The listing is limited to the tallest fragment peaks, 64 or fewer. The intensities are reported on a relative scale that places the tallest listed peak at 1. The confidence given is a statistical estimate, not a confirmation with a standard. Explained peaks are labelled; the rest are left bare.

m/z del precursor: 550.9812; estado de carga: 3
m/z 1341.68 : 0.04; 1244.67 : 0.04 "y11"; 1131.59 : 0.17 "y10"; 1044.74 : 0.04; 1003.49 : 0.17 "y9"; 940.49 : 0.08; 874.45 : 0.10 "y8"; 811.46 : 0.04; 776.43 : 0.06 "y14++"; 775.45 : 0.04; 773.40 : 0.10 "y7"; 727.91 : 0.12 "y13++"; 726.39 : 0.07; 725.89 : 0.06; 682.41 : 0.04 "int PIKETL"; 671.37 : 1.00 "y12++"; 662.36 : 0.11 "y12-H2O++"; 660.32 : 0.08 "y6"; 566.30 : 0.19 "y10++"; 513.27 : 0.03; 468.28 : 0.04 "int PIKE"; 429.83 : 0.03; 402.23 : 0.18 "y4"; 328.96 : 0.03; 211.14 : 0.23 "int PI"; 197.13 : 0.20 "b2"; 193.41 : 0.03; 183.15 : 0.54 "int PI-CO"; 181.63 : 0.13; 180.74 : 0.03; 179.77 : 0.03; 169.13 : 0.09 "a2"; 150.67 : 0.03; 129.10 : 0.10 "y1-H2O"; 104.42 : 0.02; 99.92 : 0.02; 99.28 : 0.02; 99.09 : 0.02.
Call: VPIPIKETLEEPSAK - near certain
PTMs: none
Elemental formula: C75H127N17O24
Calculated monoisotopic mass: 1649.9240 Da
Cleavages seen: 10 of 14
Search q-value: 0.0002
Measured neutral mass: 1649.922 Da
Order not shown by the fragments: P12-K15

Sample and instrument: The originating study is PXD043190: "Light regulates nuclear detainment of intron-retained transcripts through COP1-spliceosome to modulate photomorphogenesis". This one is from Arabidopsis thaliana. Experimental condition: genotype: DCS3 overexpression (HA tag); treatment: immunoprecipitation bait DCS3 (HA tag). Peptides were produced with trypsin as the protease. Spectra were acquired by HCD fragmentation; the instrument was Orbitrap Fusion.